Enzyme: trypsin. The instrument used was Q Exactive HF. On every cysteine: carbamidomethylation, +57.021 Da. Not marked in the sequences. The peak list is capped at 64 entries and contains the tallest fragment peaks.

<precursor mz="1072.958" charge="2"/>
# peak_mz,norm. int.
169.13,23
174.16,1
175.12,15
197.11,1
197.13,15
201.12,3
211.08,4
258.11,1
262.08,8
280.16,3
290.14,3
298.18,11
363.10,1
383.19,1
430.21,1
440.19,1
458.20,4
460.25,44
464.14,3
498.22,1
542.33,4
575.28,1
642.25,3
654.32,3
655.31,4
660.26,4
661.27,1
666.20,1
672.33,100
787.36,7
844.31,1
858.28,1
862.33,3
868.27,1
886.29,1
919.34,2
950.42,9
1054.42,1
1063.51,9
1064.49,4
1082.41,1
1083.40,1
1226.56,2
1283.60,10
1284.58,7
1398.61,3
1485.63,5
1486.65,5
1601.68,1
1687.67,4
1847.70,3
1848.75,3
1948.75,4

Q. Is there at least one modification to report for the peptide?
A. No modifications to list.

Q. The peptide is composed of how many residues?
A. It contains 19 residues.

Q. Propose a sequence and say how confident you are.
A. PVTCSDSDGYIYDPDGIDR
Confidence: 99%

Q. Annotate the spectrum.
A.
- 175.12: y1
- 290.14: y2
- 460.25: y4
- 575.28: y5
- 672.33: y6
- 787.36: y7
- 950.42: y8
- 1063.51: y9
- 1226.56: y10
- 1283.60: y11
- 1398.61: y12
- 1485.63: y13
- 1687.67: y15
- 1847.70: y16
- 1948.75: y17
- 197.13: b2
- 298.18: b3
- 458.20: b4
- 660.26: b6
- 862.33: b8
- 919.34: b9
- 1082.41: b10
- 654.32: y6-H2O
- 655.31: y6-NH3
- 280.16: b3-H2O
- 440.19: b4-H2O
- 642.25: b6-H2O
- 844.31: b8-H2O
- 169.13: a2
- 430.21: a4
- 1054.42: a10
- 201.12: int. VT
- 262.08: int. TC
- 363.10: int. CSD
- 383.19: int. PDGI
- 464.14: int. TCSD
- 498.22: int. PDGID
- 661.27: b6+i
- 1064.49: y9+i
- 1083.40: b10+i
- 1284.58: y11+i
- 1486.65: y13+i

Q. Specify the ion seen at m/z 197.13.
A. m/z 197.13 is b2: the first 2 residues (PV), charge 1+.

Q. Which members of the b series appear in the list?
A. b2, b3, b4, b6, b8, b9 and b10.